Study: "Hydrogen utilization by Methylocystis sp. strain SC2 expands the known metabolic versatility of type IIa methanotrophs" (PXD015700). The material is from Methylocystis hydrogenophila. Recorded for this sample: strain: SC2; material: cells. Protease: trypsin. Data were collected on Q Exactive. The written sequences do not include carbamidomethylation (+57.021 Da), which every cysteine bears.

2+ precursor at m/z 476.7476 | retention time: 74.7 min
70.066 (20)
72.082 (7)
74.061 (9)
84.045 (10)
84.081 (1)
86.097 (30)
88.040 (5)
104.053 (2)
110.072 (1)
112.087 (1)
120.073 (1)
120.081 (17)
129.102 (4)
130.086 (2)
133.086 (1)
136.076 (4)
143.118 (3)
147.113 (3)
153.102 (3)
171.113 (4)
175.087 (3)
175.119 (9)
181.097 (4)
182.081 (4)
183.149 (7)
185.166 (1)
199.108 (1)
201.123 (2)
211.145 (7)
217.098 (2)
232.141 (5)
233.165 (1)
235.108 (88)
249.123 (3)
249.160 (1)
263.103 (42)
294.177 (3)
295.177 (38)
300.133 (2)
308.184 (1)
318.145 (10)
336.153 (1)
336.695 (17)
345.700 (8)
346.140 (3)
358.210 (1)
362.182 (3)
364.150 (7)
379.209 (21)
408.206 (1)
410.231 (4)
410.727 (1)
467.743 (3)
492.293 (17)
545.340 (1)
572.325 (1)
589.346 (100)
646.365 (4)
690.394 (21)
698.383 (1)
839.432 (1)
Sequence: DFTPLFGR
Certainty: favoured, 65%
Other possibilities: DFTPIFGR, outside chance, 35%
Mass alone cannot separate the I and L versions.
Precursor neutral mass: 951.481 Da
Matched peaks, assuming the first:
imm(P)	70.066
imm(T)	74.061
imm(L/I)	86.097
a1	88.040
imm(R-NH3)	112.087
imm(F)	120.081
internal TP-CO	171.113
y1	175.119
internal TP-H2O	181.097
internal PL-CO	183.149
internal TP	199.108
internal PL	211.145
y2	232.141
a2	235.108
internal FT	249.123
b2	263.103
y5 2+	295.177
a3	336.153
y6-H2O 2+	336.695
y6 2+	345.700
b3-H2O	346.140
internal PLF	358.210
y3-NH3	362.182
b3	364.150
y3	379.209
y7-H2O 2+	410.231
precursor-H2O 2+	467.743
y4	492.293
y5-NH3	572.325
y5	589.346
y6	690.394